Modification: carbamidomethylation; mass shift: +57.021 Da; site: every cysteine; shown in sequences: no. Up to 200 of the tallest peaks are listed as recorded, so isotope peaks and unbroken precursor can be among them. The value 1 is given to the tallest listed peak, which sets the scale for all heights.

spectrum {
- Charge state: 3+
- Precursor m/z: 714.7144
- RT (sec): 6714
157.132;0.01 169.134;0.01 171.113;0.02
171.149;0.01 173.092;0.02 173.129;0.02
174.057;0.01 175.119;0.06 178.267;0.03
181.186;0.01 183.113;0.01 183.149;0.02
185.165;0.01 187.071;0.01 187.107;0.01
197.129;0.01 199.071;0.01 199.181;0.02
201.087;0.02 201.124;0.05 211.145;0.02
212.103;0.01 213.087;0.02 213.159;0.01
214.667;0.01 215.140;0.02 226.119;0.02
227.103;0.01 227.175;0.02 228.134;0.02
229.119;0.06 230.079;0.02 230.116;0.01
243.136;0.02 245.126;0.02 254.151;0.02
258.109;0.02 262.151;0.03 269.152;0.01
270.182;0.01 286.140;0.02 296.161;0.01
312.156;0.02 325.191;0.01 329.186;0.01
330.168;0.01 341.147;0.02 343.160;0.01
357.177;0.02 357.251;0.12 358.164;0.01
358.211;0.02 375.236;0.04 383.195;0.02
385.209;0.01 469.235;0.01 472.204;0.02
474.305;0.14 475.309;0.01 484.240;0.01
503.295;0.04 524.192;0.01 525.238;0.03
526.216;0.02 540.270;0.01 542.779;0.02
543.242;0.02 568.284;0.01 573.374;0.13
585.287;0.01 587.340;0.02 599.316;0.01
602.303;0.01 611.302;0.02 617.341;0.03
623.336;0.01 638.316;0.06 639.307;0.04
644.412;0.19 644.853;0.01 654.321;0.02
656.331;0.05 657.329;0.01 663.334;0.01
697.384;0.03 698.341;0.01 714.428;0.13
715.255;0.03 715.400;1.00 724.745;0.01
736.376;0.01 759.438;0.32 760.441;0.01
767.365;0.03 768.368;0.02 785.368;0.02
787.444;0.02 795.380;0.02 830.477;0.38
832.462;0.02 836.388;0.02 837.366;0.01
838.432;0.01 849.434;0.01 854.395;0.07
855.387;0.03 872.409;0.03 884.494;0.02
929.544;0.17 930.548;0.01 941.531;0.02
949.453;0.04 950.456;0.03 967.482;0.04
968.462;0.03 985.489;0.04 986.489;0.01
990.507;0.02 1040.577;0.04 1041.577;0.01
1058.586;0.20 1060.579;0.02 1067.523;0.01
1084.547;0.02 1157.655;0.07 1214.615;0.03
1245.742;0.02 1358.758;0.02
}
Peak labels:
175.119: y(1)+
262.151: y(2)+
375.236: y(3)+
474.305: y(4)+
573.374: y(5)+
644.412: y(6)+
759.438: y(7)+
830.477: y(8)+
929.544: y(9)+
1058.586: y(10)+
1157.655: y(11)+
201.087: b(2)+
543.242: b(5)+
656.331: b(6)+
785.368: b(7)+
872.409: b(8)+
985.489: b(9)+
1084.547: b(10)+
245.126: y(2)-NH3+
358.211: y(3)-NH3+
1040.577: y(10)-H2O+
296.161: b(3)-H2O+
526.216: b(5)-NH3+
638.316: b(6)-H2O+
767.365: b(7)-H2O+
854.395: b(8)-H2O+
967.482: b(9)-H2O+
968.462: b(9)-NH3+
1067.523: b(10)-NH3+
173.092: a(2)+
171.113: internal VA
173.129: internal SI-CO
183.113: internal SI-H2O
185.165: internal IV-CO
187.071: internal AD
201.124: internal SI
213.159: internal IV
215.140: internal LE-CO
228.134: internal NL
229.119: internal LD
230.079: internal DN
243.136: internal LE
258.109: internal ADA
270.182: internal AVV
286.140: internal VAD
312.156: internal LES-H2O
330.168: internal LES
343.160: internal LDN
357.177: internal NLE
385.209: internal DAVV
472.204: internal DNLE
475.309: y(4)+ isotope
657.329: b(6)+ isotope
760.441: y(7)+ isotope
768.368: b(7)-H2O+ isotope
930.548: y(9)+ isotope
986.489: b(9)+ isotope
1041.577: y(10)-H2O+ isotope
ID: EALDNLESIVEVADAVVLSR (confidence 0.99)
Mods: none
Molecular formula: C92H156N24O34
Calculated monoisotopic mass: 2141.1216 Da
Error: -0.1 ppm
Cleavages seen: 16 of 19
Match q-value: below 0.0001
Observed mass: 2141.121 Da
Residues whose order the peaks leave open: E1-A2, L3-N5

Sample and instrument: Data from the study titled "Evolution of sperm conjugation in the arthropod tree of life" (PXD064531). The peptides come from proteins digested with trypsin. The mass spectrometer was Orbitrap Fusion Lumos.